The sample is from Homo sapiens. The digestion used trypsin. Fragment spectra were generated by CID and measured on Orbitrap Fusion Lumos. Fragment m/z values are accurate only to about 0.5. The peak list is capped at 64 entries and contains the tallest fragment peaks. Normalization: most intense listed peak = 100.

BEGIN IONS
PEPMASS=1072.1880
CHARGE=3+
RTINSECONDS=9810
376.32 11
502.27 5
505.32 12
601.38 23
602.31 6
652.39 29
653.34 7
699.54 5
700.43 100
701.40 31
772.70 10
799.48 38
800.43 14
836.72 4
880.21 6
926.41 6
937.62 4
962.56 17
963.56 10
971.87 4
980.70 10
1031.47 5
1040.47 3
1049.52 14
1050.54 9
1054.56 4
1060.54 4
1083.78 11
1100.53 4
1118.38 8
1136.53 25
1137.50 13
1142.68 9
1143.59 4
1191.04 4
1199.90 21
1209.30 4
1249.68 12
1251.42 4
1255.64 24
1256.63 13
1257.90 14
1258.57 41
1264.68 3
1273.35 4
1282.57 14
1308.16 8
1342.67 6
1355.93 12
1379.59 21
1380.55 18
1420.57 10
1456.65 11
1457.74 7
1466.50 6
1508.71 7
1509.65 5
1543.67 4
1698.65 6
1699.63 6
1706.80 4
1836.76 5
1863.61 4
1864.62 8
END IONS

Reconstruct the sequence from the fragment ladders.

Since the precursor at m/z 1072.1880 has charge 3+, its neutral mass is 3213.542 Da.

y series, C-terminal end first, starting from the mass of water plus a proton (19.018):
y1 376.32: +357.30 = K(+229.16)
y2 505.32: +129.00 = E
y3 652.39: +147.07 = F
y4 799.48: +147.09 = F
y5 962.56: +163.08 = Y
y6 1049.52: +86.96 = S
y7 1136.53: +87.01 = S
y8 1264.68: +128.15 = Q
y9 1379.59: +114.91 = D
y10 1508.71: +129.12 = E
End of the y ladder to MH+: 1705.84 = residues left unassigned

b series, reading in from the N-terminus, initial value a proton (1.007):
b? 502.27: +501.26 = residues left unassigned
b? 601.38: +99.11 = V
b? 700.43: +99.05 = V
b? 926.41: +225.98 = a gap (could be E + P, or L/I + L/I, in either order)
b? 1142.68: +216.27 = a gap (could be D + T, or E + S, in either order)
b? 1255.64: +112.96 = L/I
b? 1342.67: +87.03 = S
b? 1543.67: +201.00 = a gap (could be N + S, in either order)
b? 1706.80: +163.13 = Y

The steps fix {501.26}VV{225.98}{216.27}LS{201.00}YEDQSSYFFEK[TMT6plex], where a mass stands for residues that they leave open. Read L as L or I.

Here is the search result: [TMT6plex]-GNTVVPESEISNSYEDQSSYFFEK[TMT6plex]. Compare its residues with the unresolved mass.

- [TMT6plex]-GNT: calculated 501.275, observed 501.26
- PE: calculated 226.095, observed 225.98
- SE: calculated 216.075, observed 216.27
- NS: calculated 201.075, observed 201.00
The whole peptide comes to 3213.540 Da, against 3213.542 measured.

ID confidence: firm
Matched peaks: 376.32 y1 | 502.27 b3 | 505.32 y2 | 601.38 b4 | 602.31 b4 isotope | 652.39 y3 | 653.34 y3 isotope | 700.43 b5 | 701.40 b5 isotope | 772.70 b13^2 | 799.48 y4 | 800.43 y4 isotope | 926.41 b7 | 962.56 y5 | 963.56 y5 isotope | 980.70 y14^2 | 1040.47 b17^2 | 1049.52 y6 | 1050.54 y6 isotope | 1083.78 b18^2 | 1136.53 y7 | 1137.50 y7 isotope | 1142.68 b9 | 1143.59 b9 isotope | 1255.64 b10 | 1256.63 b10 isotope | 1258.57 y19^2 | 1264.68 y8 | 1282.57 b21^2 | 1342.67 b11 | 1355.93 b22^2 | 1379.59 y9 | 1380.55 y9 isotope | 1420.57 b23^2 | 1456.65 b12 or y23-NH3^2 | 1508.71 y10 | 1509.65 y10 isotope | 1543.67 b13 | 1706.80 b14